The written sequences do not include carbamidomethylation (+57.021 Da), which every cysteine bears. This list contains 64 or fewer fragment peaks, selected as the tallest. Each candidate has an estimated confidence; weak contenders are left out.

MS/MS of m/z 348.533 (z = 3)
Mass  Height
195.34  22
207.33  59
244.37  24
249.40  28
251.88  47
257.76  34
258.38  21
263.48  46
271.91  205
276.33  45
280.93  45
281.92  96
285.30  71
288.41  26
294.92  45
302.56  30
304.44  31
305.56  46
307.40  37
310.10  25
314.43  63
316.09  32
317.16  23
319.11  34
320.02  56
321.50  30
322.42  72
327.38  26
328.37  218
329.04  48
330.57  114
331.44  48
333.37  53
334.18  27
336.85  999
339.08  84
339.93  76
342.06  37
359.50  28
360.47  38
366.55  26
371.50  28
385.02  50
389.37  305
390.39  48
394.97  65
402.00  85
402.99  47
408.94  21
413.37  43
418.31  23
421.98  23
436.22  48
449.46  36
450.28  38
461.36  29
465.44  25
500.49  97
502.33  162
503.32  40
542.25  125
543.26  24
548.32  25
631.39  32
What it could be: {"RQQELLEK": "99%"}
PTMs: none
Theoretical neutral mass: 1042.5771 Da
Intensity explained: 28%
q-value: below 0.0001
Peak identities:
389.37 y(3)+
502.33 y(4)+
631.39 y(5)+
285.30 b(2)+
413.37 b(3)+
542.25 b(4)+
271.91 b(4)++
328.37 b(5)++
390.39 y(3)+ M+1
503.32 y(4)+ M+1
543.26 b(4)+ M+1

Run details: Organism(s): Magallana gigas. Conditions of this sample: material: gill mitochondria; extract: phosphoprotein-enriched mitochondrial proteins. The peptides come from proteins digested with trypsin. The fragment scans are low resolution (about ±0.5 m/z).